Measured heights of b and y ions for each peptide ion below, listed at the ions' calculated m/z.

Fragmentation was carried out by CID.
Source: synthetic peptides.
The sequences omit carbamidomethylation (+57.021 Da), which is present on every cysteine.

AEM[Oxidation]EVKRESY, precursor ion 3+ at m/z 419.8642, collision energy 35
182.081 / 7 = y1
201.087 / 12 = b2
269.113 / 1 = y2
341.680 / 2 = y5++
348.122 / 2 = b3
352.668 / 1 = b6++
391.214 / 27 = y6++
398.156 / 2 = y3
430.718 / 1 = b7++
455.735 / 6 = y7++
477.165 / 4 = b4
495.240 / 1 = b8++
529.253 / 100 = y8++
538.756 / 4 = b9++
554.257 / 2 = y4
576.233 / 1 = b5
593.774 / 44 = y9++
682.352 / 1 = y5
704.328 / 1 = b6
781.420 / 1 = y6
860.429 / 1 = b7
910.463 / 1 = y7
1057.498 / 1 = y8

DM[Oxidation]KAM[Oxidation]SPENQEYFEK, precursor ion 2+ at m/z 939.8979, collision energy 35
276.155 / 1 = y2
391.165 / 2 = b3
423.224 / 7 = y3
461.686 / 1 = b8++
462.202 / 4 = b4
479.219 / 1 = y7++
543.741 / 1 = y8++
586.287 / 10 = y4
592.267 / 1 = y9++
609.237 / 4 = b5
635.783 / 1 = y10++
696.269 / 6 = b6
709.301 / 1 = y11++
715.330 / 5 = y5
728.790 / 1 = b12++
793.322 / 1 = b7
808.867 / 21 = y13++
843.388 / 4 = y6
866.845 / 8 = b14++
882.384 / 100 = y14++
922.365 / 10 = b8
957.431 / 9 = y7
1036.407 / 2 = b9
1086.474 / 2 = y8
1164.466 / 2 = b10
1183.527 / 35 = y9
1270.559 / 22 = y10
1293.509 / 6 = b11
1417.594 / 14 = y11
1456.572 / 4 = b12
1488.631 / 18 = y12
1603.640 / 4 = b13
1616.726 / 1 = y13
1732.683 / 3 = b14

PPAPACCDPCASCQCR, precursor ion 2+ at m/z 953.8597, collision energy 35
266.150 / 1 = b3
335.150 / 1 = y2
363.203 / 1 = b4
434.240 / 1 = b5
463.208 / 1 = y3
519.699 / 1 = y8++
594.270 / 2 = b6
623.239 / 2 = y4
657.228 / 1 = y10++
710.271 / 4 = y5
737.243 / 1 = y11++
754.301 / 1 = b7
781.308 / 3 = y6
821.288 / 14 = y13++
856.807 / 8 = y14++
869.328 / 69 = b8
905.333 / 10 = y15++
941.339 / 1 = y7
966.381 / 1 = b9
1038.391 / 100 = y8
1126.411 / 1 = b10
1153.418 / 3 = y9
1197.449 / 1 = b11
1284.481 / 1 = b12
1313.449 / 4 = y10
1444.511 / 1 = b13
1473.480 / 3 = y11
1544.517 / 2 = y12
1572.570 / 1 = b14
1641.569 / 10 = y13
1712.607 / 2 = y14
1732.600 / 1 = b15
1809.659 / 1 = y15